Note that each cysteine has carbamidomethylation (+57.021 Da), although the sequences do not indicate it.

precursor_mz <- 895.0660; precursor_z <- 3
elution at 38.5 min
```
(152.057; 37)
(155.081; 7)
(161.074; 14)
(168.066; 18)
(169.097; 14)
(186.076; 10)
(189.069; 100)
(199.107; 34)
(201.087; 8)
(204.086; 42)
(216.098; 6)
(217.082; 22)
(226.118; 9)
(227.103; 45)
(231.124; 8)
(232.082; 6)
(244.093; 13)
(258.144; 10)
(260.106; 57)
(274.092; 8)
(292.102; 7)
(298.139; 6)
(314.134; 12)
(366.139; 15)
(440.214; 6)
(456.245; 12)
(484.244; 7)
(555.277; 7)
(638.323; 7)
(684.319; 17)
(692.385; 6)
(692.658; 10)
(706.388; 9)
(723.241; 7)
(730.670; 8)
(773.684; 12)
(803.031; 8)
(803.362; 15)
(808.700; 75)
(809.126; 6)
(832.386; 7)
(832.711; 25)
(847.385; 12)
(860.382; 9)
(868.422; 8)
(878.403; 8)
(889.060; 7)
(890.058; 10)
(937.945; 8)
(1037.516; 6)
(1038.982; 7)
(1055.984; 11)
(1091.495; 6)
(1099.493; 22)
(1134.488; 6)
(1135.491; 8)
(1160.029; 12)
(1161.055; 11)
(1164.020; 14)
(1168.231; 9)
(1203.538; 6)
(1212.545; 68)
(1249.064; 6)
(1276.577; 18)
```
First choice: MGAPESGLAEYLFDKHTLGDSDNES
ID confidence: fairly high
Competing matches: none found
Chemical formula: C114H171N29O44S | Precursor error: +0.2 ppm | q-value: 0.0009 | Precursor neutral mass: 2682.176 Da | Order not fixed by the main ion series: G7-L18, G19-S25
Peak identities: a2 at 161.07, b2 at 189.07, y2-H2O at 217.08, int GAP at 226.12, int SGL at 258.14, b3 at 260.11, int APE at 298.14, int PES at 314.13, int PESGLA at 555.28, y7 at 723.24, y22+++ at 808.70, precursor-H2O+++ at 889.06, y19++ at 1055.98, y20++ at 1099.49, y21++ at 1164.02, y22-H2O++ at 1203.54, y22++ at 1212.55, y24++ at 1276.58

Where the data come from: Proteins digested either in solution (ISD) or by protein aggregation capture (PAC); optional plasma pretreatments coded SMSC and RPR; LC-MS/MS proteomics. The digestion used trypsin. Fragmentation was carried out by HCD.